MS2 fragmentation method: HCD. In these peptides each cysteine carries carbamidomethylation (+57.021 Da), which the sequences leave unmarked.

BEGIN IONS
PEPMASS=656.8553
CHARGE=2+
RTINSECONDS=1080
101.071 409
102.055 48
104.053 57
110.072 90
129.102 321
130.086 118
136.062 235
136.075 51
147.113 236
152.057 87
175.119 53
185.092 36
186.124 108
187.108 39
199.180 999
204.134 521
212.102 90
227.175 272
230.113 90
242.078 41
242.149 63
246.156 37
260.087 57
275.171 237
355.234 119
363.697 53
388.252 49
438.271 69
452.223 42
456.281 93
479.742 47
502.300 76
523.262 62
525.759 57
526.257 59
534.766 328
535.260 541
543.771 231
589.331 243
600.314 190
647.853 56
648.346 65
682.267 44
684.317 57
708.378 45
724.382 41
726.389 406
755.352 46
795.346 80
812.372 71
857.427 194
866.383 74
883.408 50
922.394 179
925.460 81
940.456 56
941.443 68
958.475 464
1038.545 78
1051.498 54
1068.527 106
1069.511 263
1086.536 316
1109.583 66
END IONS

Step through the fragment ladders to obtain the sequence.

The precursor ion at m/z 656.8553 carries charge 2+, so its neutral mass is 1311.696 Da.

y ions, from the C-terminus, starting at water plus a proton (19.018):
y1 147.113: +128.095 = K
y2 204.134: +57.021 = G
y3 275.171: +71.037 = A
y4 388.252: +113.081 = L/I
y5 502.300: +114.048 = N
y6 589.331: +87.031 = S
y7 726.389: +137.058 = H
y8 857.427: +131.038 = M
y9 958.475: +101.048 = T
y10 1086.536: +128.061 = Q
Mass difference, last y ion to MH+: 226.17 = a mass that would fit L/I + L/I

Beginning at a proton (1.007), read the b ions from the N-terminus:
b2 227.175: +226.168 = a mass that would fit L/I + L/I
b3 355.234: +128.059 = Q
b4 456.281: +101.047 = T
b6 724.382: +268.101 = a gap that fits H + M (order open)
b8 925.460: +201.078 = a gap that fits N + S (order open)
b9 1038.545: +113.085 = L/I
b10 1109.583: +71.038 = A
Beyond the last b ion, up to the whole peptide (MH+, less water): 185.11 = a gap that fits G + K (order open)

Result: (226.168 Da)QTMHSNLAGK, incomplete where a mass is shown. I and L are not distinguished.

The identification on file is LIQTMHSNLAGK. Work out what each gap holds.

226.168: LI, 226.168 by calculation
Whole peptide: calculated 1311.697 Da, measured 1311.696.

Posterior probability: 99%
Explained peaks:
ion	m/z
y1	147.113
y2	204.134
y3	275.171
y4	388.252
y5	502.300
y6	589.331
y7	726.389
y7 2+	363.697
y8	857.427
y9	958.475
y9 2+	479.742
y10	1086.536
y10 2+	543.771
y11 2+	600.314
b2	227.175
b3	355.234
b4	456.281
b6	724.382
b8	925.460
b9	1038.545
b10	1109.583
y1-H2O	129.102
y1-NH3	130.086
y2-H2O	186.124
y2-NH3	187.108
y7-H2O	708.378
y9-NH3	941.443
y10-H2O	1068.527
y10-NH3	1069.511
y10-H2O 2+	534.766
y10-NH3 2+	535.260
b4-H2O	438.271
a2	199.180
precursor-H2O 2+	647.853
precursor-NH3 2+	648.346
int QT-H2O	212.102
int QT	230.113
int IQ	242.149
int HSNL	452.223
Imm-Q	101.071
Imm-M	104.053
Imm-H	110.072